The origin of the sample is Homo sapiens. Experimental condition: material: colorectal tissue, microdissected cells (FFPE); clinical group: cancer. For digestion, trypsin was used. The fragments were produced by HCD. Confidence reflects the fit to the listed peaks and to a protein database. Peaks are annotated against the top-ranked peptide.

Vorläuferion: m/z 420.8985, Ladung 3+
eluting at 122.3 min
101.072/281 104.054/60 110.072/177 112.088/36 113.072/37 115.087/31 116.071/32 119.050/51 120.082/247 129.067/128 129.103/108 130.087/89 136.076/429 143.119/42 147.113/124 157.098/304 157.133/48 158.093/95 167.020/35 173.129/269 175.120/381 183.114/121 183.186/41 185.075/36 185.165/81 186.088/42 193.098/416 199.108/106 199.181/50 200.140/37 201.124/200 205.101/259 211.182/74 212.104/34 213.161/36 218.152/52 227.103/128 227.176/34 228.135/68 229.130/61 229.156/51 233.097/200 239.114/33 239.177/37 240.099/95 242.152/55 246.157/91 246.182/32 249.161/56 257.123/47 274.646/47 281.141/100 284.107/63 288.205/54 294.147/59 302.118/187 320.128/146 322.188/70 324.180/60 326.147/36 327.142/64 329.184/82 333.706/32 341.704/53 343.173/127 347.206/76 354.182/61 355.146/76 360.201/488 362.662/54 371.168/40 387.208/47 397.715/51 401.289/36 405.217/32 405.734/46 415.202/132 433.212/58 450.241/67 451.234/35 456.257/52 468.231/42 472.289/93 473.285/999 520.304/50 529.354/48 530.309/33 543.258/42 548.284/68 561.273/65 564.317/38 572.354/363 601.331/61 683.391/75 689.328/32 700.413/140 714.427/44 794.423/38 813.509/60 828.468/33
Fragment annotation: y1 (175.120), y2 (246.157), y3 (360.201), y4 (473.285), y5 (572.354), y6 (700.413), y7 (828.468), b2 (233.097), b3 (320.128), b4 (433.212), b5 (561.273), b6 (689.328), y1-NH3 (158.093), y2-NH3 (229.130), y3-NH3 (343.173), y4-NH3 (456.257), y6-NH3 (683.391), b3-H2O (302.118), b4-H2O (415.202), b5-H2O (543.258), a2 (205.101), a4 (405.217), internal SLQ (329.184), Imm-Q (101.072), Imm-M (104.054), Imm-R-NH3 (112.088)
Match: TMSLQQVINAR
Confidence: 0.99
Alternative assignments: n/a
Modified residues: none; Elemental formula: C52H93N17O17S; Error: +6.4 ppm; Stretches of unproven order: T1-M2